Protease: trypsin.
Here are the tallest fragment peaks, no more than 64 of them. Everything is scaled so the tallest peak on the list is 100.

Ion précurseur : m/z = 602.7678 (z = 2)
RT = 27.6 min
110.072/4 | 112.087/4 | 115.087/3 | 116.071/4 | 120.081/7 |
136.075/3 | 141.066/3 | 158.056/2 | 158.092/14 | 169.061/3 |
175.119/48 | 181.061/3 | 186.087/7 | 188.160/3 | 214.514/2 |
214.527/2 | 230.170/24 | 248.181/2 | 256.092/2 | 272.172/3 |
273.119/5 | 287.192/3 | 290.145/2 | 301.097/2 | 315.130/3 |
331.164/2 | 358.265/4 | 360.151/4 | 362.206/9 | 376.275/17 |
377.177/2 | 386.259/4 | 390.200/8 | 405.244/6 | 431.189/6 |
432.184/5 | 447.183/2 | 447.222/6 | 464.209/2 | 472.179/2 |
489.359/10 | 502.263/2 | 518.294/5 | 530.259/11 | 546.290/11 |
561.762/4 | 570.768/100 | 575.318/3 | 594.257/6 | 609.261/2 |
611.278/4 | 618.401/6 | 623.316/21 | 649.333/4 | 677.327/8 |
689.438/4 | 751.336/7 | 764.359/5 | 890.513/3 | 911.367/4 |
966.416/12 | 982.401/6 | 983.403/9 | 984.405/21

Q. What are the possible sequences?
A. (+229.16)-C(+57.02)GM(+15.99)FSSDR
Confidence in the match: confident
Alternatives: none

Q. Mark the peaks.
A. y1+ (175.119) | y2+ (290.145) | y3+ (377.177) | y4+ (464.209) | y5+ (611.278) | b1+ (390.200) | b2+ (447.222) | b3+ (594.257) | y1-NH3+ (158.092) | y2-NH3+ (273.119) | y3-NH3+ (360.151) | y4-NH3+ (447.183) | y7-CH4SO+ (751.336) | b3-CH4SO+ (530.259) | b4-CH4SO+ (677.327) | b5-CH4SO+ (764.359) | b7-CH4SO+ (966.416) | a1+ (362.206) | p-CH4SO++ (570.768) | imm(R-NH3) (112.087) | imm(F) (120.081) | tag ion (230.170)

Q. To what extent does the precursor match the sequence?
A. We calculate m/z 602.7680, so the error is -0.4 ppm.

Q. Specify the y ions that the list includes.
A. y1, y2, y3, y4 and y5.

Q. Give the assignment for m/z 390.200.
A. m/z: 390.200 | Ion: b1+ | Description: the first residue (C), charge 1+

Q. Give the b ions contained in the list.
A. b1, b2 and b3.